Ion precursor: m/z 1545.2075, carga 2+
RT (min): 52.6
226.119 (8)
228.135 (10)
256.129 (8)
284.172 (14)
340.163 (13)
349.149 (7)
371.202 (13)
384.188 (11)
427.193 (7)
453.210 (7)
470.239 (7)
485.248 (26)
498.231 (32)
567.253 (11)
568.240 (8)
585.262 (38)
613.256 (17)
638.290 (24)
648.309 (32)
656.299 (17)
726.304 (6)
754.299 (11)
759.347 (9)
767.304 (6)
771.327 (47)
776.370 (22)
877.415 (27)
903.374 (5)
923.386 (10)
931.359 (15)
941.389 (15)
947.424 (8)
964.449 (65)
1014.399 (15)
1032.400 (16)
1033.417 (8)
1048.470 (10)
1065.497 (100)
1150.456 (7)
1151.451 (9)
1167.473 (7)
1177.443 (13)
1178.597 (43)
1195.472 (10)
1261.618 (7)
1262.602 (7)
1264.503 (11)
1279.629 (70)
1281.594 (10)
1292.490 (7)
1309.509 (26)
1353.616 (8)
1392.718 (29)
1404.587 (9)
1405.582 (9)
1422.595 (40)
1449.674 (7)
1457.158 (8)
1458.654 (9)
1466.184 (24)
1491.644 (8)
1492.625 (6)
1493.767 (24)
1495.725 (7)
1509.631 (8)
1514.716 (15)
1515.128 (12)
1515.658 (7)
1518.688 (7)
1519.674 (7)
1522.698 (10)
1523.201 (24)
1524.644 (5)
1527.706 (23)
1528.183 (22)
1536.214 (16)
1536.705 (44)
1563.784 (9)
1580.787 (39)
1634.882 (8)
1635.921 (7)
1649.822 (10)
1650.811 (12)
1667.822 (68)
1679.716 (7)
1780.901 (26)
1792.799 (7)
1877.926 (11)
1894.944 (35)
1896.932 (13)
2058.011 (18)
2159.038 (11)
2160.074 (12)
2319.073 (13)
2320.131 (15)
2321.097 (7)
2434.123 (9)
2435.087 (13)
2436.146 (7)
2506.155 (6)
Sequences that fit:
* (cam)-TPQNSADC(cam)TYNLSSTLTLTSTQYNSHK | favoured, 65%
Neutral mass: 3088.400 Da
Peak annotations: y9 at 1065.497; y11 at 1279.629; y15 at 1667.822; y8 at 964.449; b7 at 771.327; parent-NH3^2 at 1536.705; b12 at 1422.595; y14 at 1580.787; b5 at 585.262; y17 at 1894.944; y5 at 648.309; b4 at 498.231; y12 at 1392.718; y7 at 877.415; y4 at 485.248; b11 at 1309.509; y16 at 1780.901; y26^2 at 1466.184; b6-H2O at 638.290; y13 at 1493.767; y6 at 776.370; y18 at 2058.011; b6 at 656.299; int. PQNSAD at 613.256; b9 at 1032.400; parent-H2O^2 at 1536.214; b8 at 931.359; b9-H2O at 1014.399; y2 at 284.172; y3 at 371.202; y20 at 2319.073; int. PQN at 340.163; y15-NH3 at 1650.811; y17-NH3 at 1877.926; b5-H2O at 567.253; b3 at 384.188; b7-NH3 at 754.299; a2 at 228.135; y9-NH3 at 1048.470; b10 at 1195.472; y15-H2O at 1649.822; b12-NH3 at 1405.582; y6-NH3 at 759.347; b12-H2O at 1404.587; y21 at 2434.123; b2 at 256.129; int. PQ at 226.119; y26-H2O^2 at 1457.158; b5-NH3 at 568.240; y24^2 at 1353.616; y8-NH3 at 947.424; b13 at 1509.631; y11-H2O at 1261.618; b15-H2O at 1679.716; a4 at 470.239; a10 at 1167.473; int. PQNS at 427.193; b16-H2O at 1792.799; b11-NH3 at 1292.490; y11-NH3 at 1262.602

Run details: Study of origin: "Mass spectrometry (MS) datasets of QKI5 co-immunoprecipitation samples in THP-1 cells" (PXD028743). Derived from Homo sapiens. Sample details: strain: THP-1; material: nuclear lysate; treatment: anti-QKI5 immunoprecipitation. Protein digestion was performed with trypsin. MS/MS on Q Exactive, fragmentation by HCD.